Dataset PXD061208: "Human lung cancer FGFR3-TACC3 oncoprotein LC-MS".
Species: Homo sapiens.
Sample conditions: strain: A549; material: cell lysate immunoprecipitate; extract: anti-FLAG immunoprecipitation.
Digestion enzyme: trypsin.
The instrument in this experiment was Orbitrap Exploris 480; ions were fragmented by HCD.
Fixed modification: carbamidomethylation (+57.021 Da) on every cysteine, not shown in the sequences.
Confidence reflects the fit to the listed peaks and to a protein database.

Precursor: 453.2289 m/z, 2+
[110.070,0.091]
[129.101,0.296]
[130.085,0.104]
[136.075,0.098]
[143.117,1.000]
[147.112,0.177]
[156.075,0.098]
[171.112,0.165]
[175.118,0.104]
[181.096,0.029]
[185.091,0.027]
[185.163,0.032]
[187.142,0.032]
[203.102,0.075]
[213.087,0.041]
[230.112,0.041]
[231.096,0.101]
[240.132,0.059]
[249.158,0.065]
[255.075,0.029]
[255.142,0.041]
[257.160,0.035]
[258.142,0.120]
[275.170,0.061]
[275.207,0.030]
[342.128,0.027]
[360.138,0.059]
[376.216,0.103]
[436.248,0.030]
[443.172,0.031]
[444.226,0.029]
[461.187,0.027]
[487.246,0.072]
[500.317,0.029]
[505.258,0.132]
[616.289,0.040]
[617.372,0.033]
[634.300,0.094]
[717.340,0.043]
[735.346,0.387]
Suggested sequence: GITEETQK 0.99
PTMs: none; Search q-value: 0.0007; Measured neutral mass: 904.443 Da; Order not shown by the fragments: G1-I2
Peak assignments: 129.10: y1-H2O+; 130.09: y1-NH3+; 143.12: a2+; 147.11: y1+; 171.11: b2+; 203.10: int(TE-CO); 213.09: int(TE-H2O); 230.11: int(TQ); 231.10: int(TE); 257.16: y2-H2O+; 258.14: y2-NH3+; 275.17: y2+; 342.13: int(TEE-H2O); 360.14: int(TEE); 376.22: y3+; 444.23: precursor-H2O++; 461.19: int(TEET); 487.25: y4-H2O+; 505.26: y4+; 616.29: y5-H2O+; 634.30: y5+; 717.34: y6-H2O+; 735.35: y6+